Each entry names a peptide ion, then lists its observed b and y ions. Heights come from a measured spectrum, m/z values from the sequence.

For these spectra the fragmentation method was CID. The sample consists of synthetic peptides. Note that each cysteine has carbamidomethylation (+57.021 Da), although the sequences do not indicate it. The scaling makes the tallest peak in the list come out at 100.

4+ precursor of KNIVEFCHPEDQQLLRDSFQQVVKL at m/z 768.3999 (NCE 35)
228.152 [1%] "b4^2+"
260.197 [4%] "y2"
356.229 [1%] "b3"
359.265 [2%] "y3"
455.298 [1%] "b4"
514.753 [4%] "b8^2+"
584.340 [2%] "b5"
681.701 [22%] "y17^3+"
685.314 [5%] "b11^2+"
714.451 [1%] "y6"
723.427 [1%] "y12^2+"
727.387 [1%] "y18^3+"
731.409 [4%] "b6"
737.360 [2%] "b18^3+"
749.343 [1%] "b12^2+"
780.730 [6%] "y19^3+"
786.383 [7%] "b19^3+"
787.457 [3%] "y13^2+"
813.372 [3%] "b13^2+"
829.069 [13%] "b20^3+"
829.753 [25%] "y20^3+"
851.486 [12%] "y14^2+"
861.519 [2%] "y7"
869.914 [2%] "b14^2+"
872.767 [100%] "y21^3+"
891.439 [4%] "b7"
904.778 [37%] "b22^3+"
905.790 [26%] "y22^3+"
908.999 [5%] "y15^2+"
926.457 [2%] "b15^2+"
937.801 [17%] "b23^3+"
943.485 [20%] "y23^3+"
948.551 [3%] "y8"
973.521 [3%] "y16^2+"
980.499 [3%] "b24^3+"
981.499 [69%] "y24^3+"
1004.507 [2%] "b16^2+"
1022.047 [42%] "y17^2+"
1028.498 [9%] "b8"
1062.021 [2%] "b17^2+"
1063.578 [1%] "y9"
1090.577 [6%] "y18^2+"
1105.537 [2%] "b18^2+"
1170.592 [3%] "y19^2+"
1179.071 [8%] "b19^2+"
1243.100 [12%] "b20^2+"
1244.126 [11%] "y20^2+"
1307.129 [6%] "b21^2+"
1308.647 [5%] "y21^2+"
1356.664 [4%] "b22^2+"
1358.182 [4%] "y22^2+"

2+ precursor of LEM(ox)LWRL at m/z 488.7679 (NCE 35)
243.134 [26%] "b2"
288.203 [20%] "y2"
367.705 [16%] "y5^2+"
390.169 [18%] "b3"
423.221 [100%] "b6^2+"
432.226 [25%] "y6^2+"
474.282 [35%] "y3"
503.253 [6%] "b4"
587.366 [29%] "y4"
689.333 [7%] "b5"
734.402 [59%] "y5"
845.434 [8%] "b6"
863.444 [5%] "y6"

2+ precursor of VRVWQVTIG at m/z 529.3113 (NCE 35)
189.123 [14%] "y2"
290.171 [14%] "y3"
384.729 [3%] "b6^2+"
389.239 [10%] "y4"
435.253 [28%] "b7^2+"
491.795 [100%] "b8^2+"
517.298 [14%] "y5"
541.325 [7%] "b4"
669.383 [14%] "b5"
768.452 [31%] "b6"
869.499 [55%] "b7"

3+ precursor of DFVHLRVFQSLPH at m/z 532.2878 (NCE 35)
156.077 [8%] "y1"
227.126 [2%] "y4^2+"
253.130 [36%] "y2"
263.103 [33%] "b2"
306.661 [10%] "b5^2+"
362.171 [6%] "b3"
364.690 [4%] "y6^2+"
366.214 [2%] "y3"
384.711 [23%] "b6^2+"
414.224 [4%] "y7^2+"
434.245 [19%] "b7^2+"
453.246 [10%] "y4"
492.275 [36%] "y8^2+"
499.230 [25%] "b4"
507.780 [23%] "b8^2+"
548.817 [48%] "y9^2+"
571.809 [22%] "b9^2+"
581.304 [12%] "y5"
612.314 [13%] "b5"
615.325 [45%] "b10^2+"
617.346 [100%] "y10^2+"
666.880 [88%] "y11^2+"
671.867 [17%] "b11^2+"
720.393 [30%] "b12^2+"
728.373 [8%] "y6"
740.415 [5%] "y12^2+"
768.415 [2%] "b6"
827.441 [5%] "y7"
867.484 [5%] "b7"
983.542 [5%] "y8"
1014.552 [2%] "b8"
1342.727 [1%] "b11"

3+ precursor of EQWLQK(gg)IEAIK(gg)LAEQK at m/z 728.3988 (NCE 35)
258.108 [31%] "b2"
275.171 [14%] "y2"
294.671 [2%] "y5^2+"
404.214 [46%] "y3"
415.740 [28%] "y6^2+"
444.188 [14%] "b3"
464.238 [4%] "b6^2+"
472.282 [28%] "y7^2+"
475.251 [70%] "y4"
507.801 [44%] "y8^2+"
520.780 [7%] "b7^2+"
557.272 [14%] "b4"
572.322 [33%] "y9^2+"
585.301 [15%] "b8^2+"
588.335 [61%] "y5"
620.820 [16%] "b9^2+"
628.864 [28%] "y10^2+"
677.362 [19%] "b10^2+"
685.330 [67%] "b5"
749.933 [97%] "y11^2+"
798.431 [10%] "b11^2+"
813.962 [79%] "y12^2+"
830.473 [61%] "y6"
854.973 [18%] "b12^2+"
870.504 [100%] "y13^2+"
890.491 [17%] "b13^2+"
927.468 [18%] "b6"
943.557 [30%] "y7"
955.013 [35%] "b14^2+"
963.544 [60%] "y14^2+"
1014.594 [23%] "y8"
1019.042 [28%] "b15^2+"
1027.573 [7%] "y15^2+"
1040.552 [18%] "b7"
1143.637 [32%] "y9"
1169.595 [5%] "b8"
1240.632 [2%] "b9"
1256.721 [1%] "y10"
1353.716 [9%] "b10"
1595.854 [2%] "b11"

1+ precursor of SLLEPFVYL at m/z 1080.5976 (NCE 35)
394.234 [2%] "y3"
443.250 [2%] "b4"
540.303 [1%] "b5"
541.302 [1%] "y4"
638.355 [63%] "y5"
687.371 [7%] "b6"
767.397 [9%] "y6"
786.440 [82%] "b7"
880.482 [7%] "y7"
949.503 [100%] "b8"
993.566 [1%] "y8"

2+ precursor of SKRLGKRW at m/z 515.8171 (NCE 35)
330.203 [3%] "y5^2+"
335.722 [3%] "b6^2+"
361.198 [7%] "y2"
372.235 [14%] "b3"
408.254 [17%] "y6^2+"
413.772 [100%] "b7^2+"
472.301 [7%] "y7^2+"
485.319 [21%] "b4"
489.293 [3%] "y3"
546.315 [10%] "y4"
659.399 [24%] "y5"
670.436 [31%] "b6"

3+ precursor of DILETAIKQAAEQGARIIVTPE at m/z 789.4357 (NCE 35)
245.113 [9%] "y2"
346.161 [12%] "y3"
445.229 [2%] "y4"
734.886 [2%] "b14^2+"
770.404 [2%] "b15^2+"
848.455 [2%] "b16^2+"
904.997 [2%] "b17^2+"
948.531 [1%] "y18^2+"
961.539 [23%] "b18^2+"
1011.073 [100%] "b19^2+"
1012.567 [36%] "b9"
1061.597 [97%] "b20^2+"
1069.594 [2%] "y20^2+"
1110.123 [3%] "b21^2+"